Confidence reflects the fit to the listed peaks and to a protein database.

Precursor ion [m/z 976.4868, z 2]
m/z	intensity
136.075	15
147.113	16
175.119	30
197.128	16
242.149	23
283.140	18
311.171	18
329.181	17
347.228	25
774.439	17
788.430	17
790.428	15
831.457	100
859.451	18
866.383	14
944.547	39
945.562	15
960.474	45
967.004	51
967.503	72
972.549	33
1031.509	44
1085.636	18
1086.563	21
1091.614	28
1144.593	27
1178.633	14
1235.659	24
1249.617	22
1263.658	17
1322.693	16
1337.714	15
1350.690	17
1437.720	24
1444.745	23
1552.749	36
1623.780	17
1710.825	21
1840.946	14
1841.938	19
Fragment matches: y1+ +K 147.113, y3+ +SL 347.228, y8+ 774.439, y9+ +G 831.457, y10+ +I 944.547, y11+ +F 1091.614, y12+ +S 1178.633, y13+ +G 1235.659, y14+ +S 1322.693, y15+ +S[Formyl] 1437.720, y16+ +D 1552.749, y17+ +A 1623.780, y18+ +S 1710.825, b3+ +AAV 242.149, b4+ +S 329.181, b4-H2O+ 311.171
Match: AAVSADS[Formyl]SGSFIGGGELASLK - 0.45 / AAVSADSS[Formyl]GSFIGGGELASLK - 0.40 / anything else - 0.15

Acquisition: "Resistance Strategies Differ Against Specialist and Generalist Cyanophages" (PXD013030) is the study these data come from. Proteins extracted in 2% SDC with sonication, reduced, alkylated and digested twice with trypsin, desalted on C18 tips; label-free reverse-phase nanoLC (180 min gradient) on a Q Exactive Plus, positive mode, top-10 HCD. Experimental condition: organism: Synechococcus; treatment: uninfected. Proteins were digested with trypsin. Fragmented by HCD.